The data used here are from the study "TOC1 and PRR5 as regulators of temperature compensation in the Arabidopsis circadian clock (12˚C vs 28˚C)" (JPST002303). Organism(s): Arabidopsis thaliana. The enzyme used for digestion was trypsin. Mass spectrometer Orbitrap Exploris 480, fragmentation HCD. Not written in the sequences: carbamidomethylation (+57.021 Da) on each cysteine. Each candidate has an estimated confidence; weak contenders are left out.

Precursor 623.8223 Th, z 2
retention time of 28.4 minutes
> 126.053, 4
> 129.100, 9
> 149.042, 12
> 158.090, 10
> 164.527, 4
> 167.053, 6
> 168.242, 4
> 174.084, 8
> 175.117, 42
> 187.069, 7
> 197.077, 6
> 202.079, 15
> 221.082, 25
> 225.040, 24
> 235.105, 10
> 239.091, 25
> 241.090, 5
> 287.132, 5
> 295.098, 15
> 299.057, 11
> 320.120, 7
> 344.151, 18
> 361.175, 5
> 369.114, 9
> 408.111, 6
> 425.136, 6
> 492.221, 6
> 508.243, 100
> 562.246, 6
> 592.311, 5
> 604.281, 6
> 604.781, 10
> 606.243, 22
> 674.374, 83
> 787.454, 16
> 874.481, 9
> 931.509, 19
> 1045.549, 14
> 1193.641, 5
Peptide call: NSNGSLPTSTIR
Match probability: 90%
Chemical formula: C50H87N17O20
Precursor mass error: -1.0 ppm
Matched intensity: 36%
Bonds covered: 6 of 11
Organism: Arabidopsis thaliana
Precursor neutral mass: 1245.630 Da
Order taken from the database: N1-S2, P7-I11
Identified fragments:
674.374 → y6
175.117 → y1
931.509 → y9
787.454 → y7
202.079 → b2
1045.549 → y10
158.090 → y1-NH3
874.481 → y8
174.084 → a2